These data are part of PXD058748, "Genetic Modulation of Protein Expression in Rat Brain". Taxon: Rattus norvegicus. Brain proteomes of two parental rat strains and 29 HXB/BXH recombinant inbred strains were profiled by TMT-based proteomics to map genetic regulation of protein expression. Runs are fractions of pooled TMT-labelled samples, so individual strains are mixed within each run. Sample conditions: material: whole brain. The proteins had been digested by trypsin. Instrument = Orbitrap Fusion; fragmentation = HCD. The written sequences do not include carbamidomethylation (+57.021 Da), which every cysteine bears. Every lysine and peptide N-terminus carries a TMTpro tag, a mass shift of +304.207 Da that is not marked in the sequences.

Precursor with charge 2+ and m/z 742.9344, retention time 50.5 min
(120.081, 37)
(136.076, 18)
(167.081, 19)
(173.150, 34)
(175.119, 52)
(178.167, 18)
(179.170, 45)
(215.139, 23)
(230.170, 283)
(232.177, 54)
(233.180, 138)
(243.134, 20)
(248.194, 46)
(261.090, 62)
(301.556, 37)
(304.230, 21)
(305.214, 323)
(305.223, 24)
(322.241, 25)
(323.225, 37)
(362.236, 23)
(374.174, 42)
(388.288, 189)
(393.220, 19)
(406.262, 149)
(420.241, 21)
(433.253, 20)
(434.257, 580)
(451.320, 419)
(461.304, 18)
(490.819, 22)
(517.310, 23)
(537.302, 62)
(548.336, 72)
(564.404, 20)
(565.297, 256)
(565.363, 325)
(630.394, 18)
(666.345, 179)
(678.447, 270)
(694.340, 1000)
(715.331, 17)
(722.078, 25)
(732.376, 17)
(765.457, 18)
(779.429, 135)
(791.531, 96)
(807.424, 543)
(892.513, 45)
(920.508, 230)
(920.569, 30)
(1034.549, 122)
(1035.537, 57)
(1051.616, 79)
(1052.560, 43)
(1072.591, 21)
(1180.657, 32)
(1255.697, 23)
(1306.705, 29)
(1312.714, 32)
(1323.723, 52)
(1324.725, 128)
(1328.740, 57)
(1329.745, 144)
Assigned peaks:
* 451.320 = y1 +K
* 565.363 = y2 +N
* 678.447 = y3 +L
* 791.531 = y4 +I
* 920.569 = y5 +E
* 1051.616 = y6 +M
* 434.257 = b1 +E
* 565.297 = b2 +M
* 694.340 = b3 +E
* 807.424 = b4 +I
* 920.508 = b5 +L
* 1034.549 = b6 +N
* 548.336 = y2-NH3
* 517.310 = y6-H2O++
* 406.262 = a1
* 537.302 = a2
* 666.345 = a3
* 779.429 = a4
* 892.513 = a5
* 215.139 = EI-CO internal
* 243.134 = EI internal
* 261.090 = ME internal
* 374.174 = MEI internal
* 305.214 = tag ion
Peptide: EMEILNK - near certain
Modifications: only the fixed ones
Molecular formula: C53[13C]14H115N11[15N]4O19S
Monoisotopic mass: 1483.8565 Da
Intensity explained: 72%
Bonds covered: 6 of 6
Observed mass: 1483.854 Da
Stretches of unproven order: none